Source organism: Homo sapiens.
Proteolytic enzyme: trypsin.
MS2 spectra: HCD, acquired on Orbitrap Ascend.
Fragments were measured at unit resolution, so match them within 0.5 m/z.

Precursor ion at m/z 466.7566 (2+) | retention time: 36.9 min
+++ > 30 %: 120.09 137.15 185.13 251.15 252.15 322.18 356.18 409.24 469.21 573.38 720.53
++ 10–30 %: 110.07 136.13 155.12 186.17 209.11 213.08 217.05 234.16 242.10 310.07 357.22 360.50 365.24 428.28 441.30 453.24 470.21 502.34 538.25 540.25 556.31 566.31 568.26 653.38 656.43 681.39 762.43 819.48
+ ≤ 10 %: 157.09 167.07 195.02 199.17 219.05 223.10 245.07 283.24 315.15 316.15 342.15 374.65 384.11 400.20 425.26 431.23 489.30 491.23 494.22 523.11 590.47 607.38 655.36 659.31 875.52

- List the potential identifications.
  * DPFAHLPK(+8)	confident

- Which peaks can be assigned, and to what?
  409.24 = y7++; 720.53 = y6; 252.15 = y2; 185.13 = a2; 573.38 = y5; 120.09 = immonium F; 137.15 = y1-H2O; 110.07 = immonium H; 365.24 = y3; 155.12 = y1; 502.34 = y4; 568.26 = b5; 234.16 = y2-H2O; 213.08 = b2; 681.39 = b6; 556.31 = y5-NH3; 540.25 = a5; 653.38 = a6; 195.02 = b2-H2O; 431.23 = b4; 342.15 = b3-H2O

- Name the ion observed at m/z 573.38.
  What appears at m/z 573.38 is y5, namely the last 5 residues (AHLPK), charge 1+.

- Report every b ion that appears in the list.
  b2, b4, b5 and b6.

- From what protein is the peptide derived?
  Elongation factor 1-gamma (EEF1G, P26641), residues 278 to 285.

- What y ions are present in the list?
  y1, y2, y3, y4, y5, y6 and y7.